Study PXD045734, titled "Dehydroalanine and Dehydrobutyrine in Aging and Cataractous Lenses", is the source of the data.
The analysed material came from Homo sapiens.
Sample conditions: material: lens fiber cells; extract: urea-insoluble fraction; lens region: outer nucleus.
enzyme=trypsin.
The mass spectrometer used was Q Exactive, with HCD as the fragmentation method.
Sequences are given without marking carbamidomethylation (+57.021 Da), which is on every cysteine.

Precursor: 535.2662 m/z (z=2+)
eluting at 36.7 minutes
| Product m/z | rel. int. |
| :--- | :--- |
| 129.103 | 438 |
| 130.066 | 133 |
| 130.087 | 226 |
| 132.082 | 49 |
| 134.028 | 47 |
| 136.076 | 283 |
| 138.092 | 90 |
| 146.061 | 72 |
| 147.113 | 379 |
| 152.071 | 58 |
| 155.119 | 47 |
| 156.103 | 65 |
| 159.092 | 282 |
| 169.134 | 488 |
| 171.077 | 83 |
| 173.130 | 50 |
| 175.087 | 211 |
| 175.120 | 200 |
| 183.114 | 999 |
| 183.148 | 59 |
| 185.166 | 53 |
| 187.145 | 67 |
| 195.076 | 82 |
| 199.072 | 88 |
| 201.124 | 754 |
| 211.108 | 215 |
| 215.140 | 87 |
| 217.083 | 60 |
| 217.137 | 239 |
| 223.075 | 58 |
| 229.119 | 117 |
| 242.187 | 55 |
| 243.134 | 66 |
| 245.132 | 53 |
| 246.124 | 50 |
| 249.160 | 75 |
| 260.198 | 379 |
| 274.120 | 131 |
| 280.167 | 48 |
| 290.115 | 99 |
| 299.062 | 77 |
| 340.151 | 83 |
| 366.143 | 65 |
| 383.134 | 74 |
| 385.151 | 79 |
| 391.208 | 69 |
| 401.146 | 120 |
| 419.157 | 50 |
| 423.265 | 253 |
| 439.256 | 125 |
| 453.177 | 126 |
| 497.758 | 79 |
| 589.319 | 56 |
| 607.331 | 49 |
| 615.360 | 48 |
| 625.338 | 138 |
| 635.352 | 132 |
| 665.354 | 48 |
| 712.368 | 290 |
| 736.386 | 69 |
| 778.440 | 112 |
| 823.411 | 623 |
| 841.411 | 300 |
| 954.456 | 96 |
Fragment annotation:
147.11 → y1
260.20 → y2
423.27 → y3
625.34 → y4
712.37 → y5
841.41 → y6
229.12 → b2
129.10 → y1-H2O
130.09 → y1-NH3
242.19 → y2-H2O
211.11 → b2-H2O
340.15 → b3-H2O
201.12 → a2
199.07 → ES-H2O internal
217.08 → ES internal
290.12 → SW(+15.99) internal
366.14 → W(+15.99)Y internal
401.15 → ESW(+15.99)-H2O internal
419.16 → ESW(+15.99) internal
453.18 → SW(+15.99)Y internal
136.08 → Imm-Y
159.09 → Imm-W
Proposed peptide: EVESW(+15.99)YLK, probability 70%; or anything else, probability 30%
Neutral mass: 1068.518 Da